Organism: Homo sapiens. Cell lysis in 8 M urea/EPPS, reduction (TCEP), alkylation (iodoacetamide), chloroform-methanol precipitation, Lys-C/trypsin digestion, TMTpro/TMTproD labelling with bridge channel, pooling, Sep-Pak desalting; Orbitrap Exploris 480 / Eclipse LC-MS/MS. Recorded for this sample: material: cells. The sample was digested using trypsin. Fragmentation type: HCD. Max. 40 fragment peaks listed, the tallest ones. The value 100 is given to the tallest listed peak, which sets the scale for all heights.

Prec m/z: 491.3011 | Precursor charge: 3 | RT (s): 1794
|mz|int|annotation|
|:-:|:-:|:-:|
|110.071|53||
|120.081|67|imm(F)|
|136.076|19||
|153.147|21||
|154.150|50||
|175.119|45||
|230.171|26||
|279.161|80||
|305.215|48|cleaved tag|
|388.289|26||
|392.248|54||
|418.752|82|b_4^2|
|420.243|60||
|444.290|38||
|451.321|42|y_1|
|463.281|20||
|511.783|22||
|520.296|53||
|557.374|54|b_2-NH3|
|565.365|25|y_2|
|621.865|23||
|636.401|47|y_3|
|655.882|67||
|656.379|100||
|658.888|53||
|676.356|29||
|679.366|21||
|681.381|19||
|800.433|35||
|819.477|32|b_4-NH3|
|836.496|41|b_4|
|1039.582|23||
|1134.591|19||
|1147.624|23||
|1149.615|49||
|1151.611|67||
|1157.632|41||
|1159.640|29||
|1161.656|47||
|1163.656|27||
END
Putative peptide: [+304.2071]-RLFDANK[+304.2071]
Probability correct: 95%
Could also be: none
Modifications: a TMTpro tag on the N-terminus and a TMTpro tag on K7; Formula: C54[13C]14H112N14[15N]4O17; Share of listed intensity explained: 26%; Cleavages seen: 3 of 6; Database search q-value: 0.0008; Neutral mass: 1470.881 Da